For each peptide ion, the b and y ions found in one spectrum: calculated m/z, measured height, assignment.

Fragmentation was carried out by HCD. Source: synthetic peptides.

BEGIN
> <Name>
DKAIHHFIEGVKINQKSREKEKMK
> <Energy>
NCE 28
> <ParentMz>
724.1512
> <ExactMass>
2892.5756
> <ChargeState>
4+
147.113[17] y1
244.129[17] b2
315.166[17] b3
425.222[33] b7 2+
481.764[17] b8 2+
565.309[17] b5
703.383[17] y11 2+
759.925[33] y12 2+
777.099[50] y19 3+
822.785[83] y20 3+
823.972[17] y13 2+
860.479[33] y21 3+
872.817[33] b22 3+
884.159[100] y22 3+
902.017[33] y15 2+
916.497[17] b23 3+
966.538[50] y16 2+
1023.080[33] y17 2+
1096.615[17] y18 2+
END

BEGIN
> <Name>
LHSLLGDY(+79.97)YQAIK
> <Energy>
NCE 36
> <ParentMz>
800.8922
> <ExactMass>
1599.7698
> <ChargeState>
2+
147.113[17] y1
251.150[100] b2
260.197[8] y2
331.234[8] y3
338.182[39] b3
451.266[9] b4
459.293[9] y4
564.350[5] b5
865.386[15] y6
980.412[4] y7
1037.434[25] y8
1142.492[4] b9
1150.518[13] y9
1263.602[9] y10
1341.588[3] b11
1350.634[21] y11
END

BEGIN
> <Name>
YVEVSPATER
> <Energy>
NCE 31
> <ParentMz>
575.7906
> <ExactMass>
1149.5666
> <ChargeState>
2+
175.119[5] y1
263.139[35] b2
287.153[7] y5 2+
330.669[3] y6 2+
392.182[22] b3
405.209[2] y3
476.246[3] y4
491.250[2] b4
573.299[34] y5
660.331[55] y6
759.400[40] y7
888.442[100] y8
987.511[7] y9
END

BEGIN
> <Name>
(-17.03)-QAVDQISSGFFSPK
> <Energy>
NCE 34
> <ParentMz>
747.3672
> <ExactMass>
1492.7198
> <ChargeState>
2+
147.113[18] y1
244.166[53] y2
282.145[24] b3
331.198[40] y3
397.172[46] b4
478.266[12] y4
525.230[25] b5
625.334[5] y5
638.314[16] b6
682.356[14] y6
769.388[22] y7
856.420[100] y8
969.504[32] y9
1097.563[4] y10
1212.589[5] y11
END

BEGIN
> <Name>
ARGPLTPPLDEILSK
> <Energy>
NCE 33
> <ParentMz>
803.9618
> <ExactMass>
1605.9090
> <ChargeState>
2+
147.113[30] y1
228.146[9] b2
234.145[85] y2
285.167[3] b3
347.229[43] y3
395.732[9] b8 2+
452.274[5] b9 2+
460.313[13] y4
495.304[14] b5
506.290[1] y9 2+
509.788[17] b10 2+
574.309[56] b11 2+
589.356[16] y5
596.352[84] b6
630.851[14] b12 2+
687.393[5] b13 2+
693.404[1] b7
704.383[4] y6
730.909[4] b14 2+
903.541[12] b9
914.519[4] y8
1011.572[31] y9
1018.568[52] b10
1112.620[5] y10
1147.611[100] b11
1260.695[38] b12
1373.779[27] b13
1379.778[4] y13
1460.811[7] b14
END

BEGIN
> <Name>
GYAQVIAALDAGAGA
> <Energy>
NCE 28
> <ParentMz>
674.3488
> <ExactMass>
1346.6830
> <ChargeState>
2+
147.076[94] y2
218.114[40] y3
221.092[26] b2
275.135[40] y4
292.129[47] b3
346.172[62] y5
420.188[39] b4
461.199[55] y6
519.256[84] b5
574.283[100] y7
632.340[66] b6
645.320[66] y8
703.377[46] b7
716.357[48] y9
774.414[64] b8
829.441[18] y10
887.499[21] b9
1130.584[21] b12
END

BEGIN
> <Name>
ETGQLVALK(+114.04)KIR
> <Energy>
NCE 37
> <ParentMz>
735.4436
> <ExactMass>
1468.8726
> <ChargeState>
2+
175.119[26] y1
231.098[13] b2
288.203[8] y2
416.178[14] b4
416.298[17] y3
529.262[5] b5
658.436[21] y4
771.520[33] y5
842.557[100] y6
941.625[93] y7
1054.709[57] y8
1239.790[16] y10
END

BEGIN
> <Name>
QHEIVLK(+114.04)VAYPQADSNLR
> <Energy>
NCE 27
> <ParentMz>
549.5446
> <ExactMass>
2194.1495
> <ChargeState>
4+
175.119[7] y1
266.125[7] b2
288.203[2] y2
395.167[11] b3
402.246[7] y3
450.730[64] y8 2+
481.775[7] b7 2+
489.278[34] y4
508.251[23] b4
532.262[21] y9 2+
566.827[10] b9 2+
604.305[64] y5
607.320[44] b5
648.359[20] b10 2+
675.342[100] y6
696.885[5] b11 2+
720.404[28] b6
738.384[19] y12 2+
760.915[5] b12 2+
794.926[9] y13 2+
803.401[17] y7
900.453[32] y8
962.542[3] b7
1063.517[6] y9
1134.554[8] y10
END

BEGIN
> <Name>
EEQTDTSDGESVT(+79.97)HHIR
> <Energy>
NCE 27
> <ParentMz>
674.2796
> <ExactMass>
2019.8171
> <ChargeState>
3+
175.119[14] y1
259.092[17] b2
288.203[7] y2
387.151[6] b3
425.262[12] y3
465.221[9] y7 2+
488.199[4] b4
558.253[26] y9 2+
562.321[11] y4
615.767[21] y10 2+
659.283[56] y11 2+
709.807[83] y12 2+
743.335[7] y5
767.320[92] y13 2+
817.844[100] y14 2+
881.873[14] y15 2+
929.435[9] y7
END

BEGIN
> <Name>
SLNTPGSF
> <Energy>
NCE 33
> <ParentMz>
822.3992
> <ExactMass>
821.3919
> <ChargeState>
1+
166.086[6] y1
201.123[11] b2
253.118[15] y2
310.140[7] y3
315.166[10] b3
407.193[100] y4
416.214[9] b4
508.240[14] y5
END

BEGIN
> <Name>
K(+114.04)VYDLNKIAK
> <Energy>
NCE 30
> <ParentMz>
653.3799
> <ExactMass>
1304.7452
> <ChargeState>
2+
147.113[16] y1
218.150[25] y2
331.234[8] y3
342.214[26] b2
459.329[5] y4
488.267[1] b7 2+
505.277[9] b3
532.311[2] y9 2+
544.809[4] b8 2+
573.372[11] y5
580.327[7] b9 2+
620.304[7] b4
686.456[19] y6
733.388[6] b5
801.483[18] y7
847.431[7] b6
964.546[100] y8
975.526[7] b7
1063.615[18] y9
1088.610[13] b8
1159.647[9] b9
END